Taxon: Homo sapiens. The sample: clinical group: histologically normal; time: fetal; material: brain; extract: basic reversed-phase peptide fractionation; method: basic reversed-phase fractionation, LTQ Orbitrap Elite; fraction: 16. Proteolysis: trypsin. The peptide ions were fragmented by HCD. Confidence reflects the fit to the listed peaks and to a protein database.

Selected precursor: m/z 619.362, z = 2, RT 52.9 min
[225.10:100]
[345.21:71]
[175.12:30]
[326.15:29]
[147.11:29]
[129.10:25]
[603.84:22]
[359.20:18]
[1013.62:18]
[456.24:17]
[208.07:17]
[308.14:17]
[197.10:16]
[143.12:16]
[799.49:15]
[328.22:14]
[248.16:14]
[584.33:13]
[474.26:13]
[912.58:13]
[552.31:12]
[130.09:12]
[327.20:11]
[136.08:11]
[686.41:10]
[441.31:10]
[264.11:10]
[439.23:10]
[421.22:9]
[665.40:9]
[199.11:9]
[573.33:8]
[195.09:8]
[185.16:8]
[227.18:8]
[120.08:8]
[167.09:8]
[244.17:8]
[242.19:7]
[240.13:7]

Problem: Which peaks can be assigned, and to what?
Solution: [(147.11, "y1+"), (248.16, "y2+"), (345.21, "y3+"), (474.26, "y4+"), (573.33, "y5+"), (686.41, "y6+"), (799.49, "y7+"), (912.58, "y8+"), (1013.62, "y9+"), (225.10, "b2+"), (326.15, "b3+"), (439.23, "b4+"), (552.31, "b5+"), (665.40, "b6+"), (129.10, "y1-H2O+"), (130.09, "y1-NH3+"), (327.20, "y3-H2O+"), (456.24, "y4-H2O+"), (308.14, "b3-H2O+"), (421.22, "b4-H2O+"), (197.10, "a2+"), (199.11, "int(PT)"), (227.18, "int(IL)"), (328.22, "int(TIL)"), (441.31, "int(TILL)")]

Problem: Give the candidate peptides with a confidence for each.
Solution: {"SHTILLVQ[Deamidated]PTK": 0.99}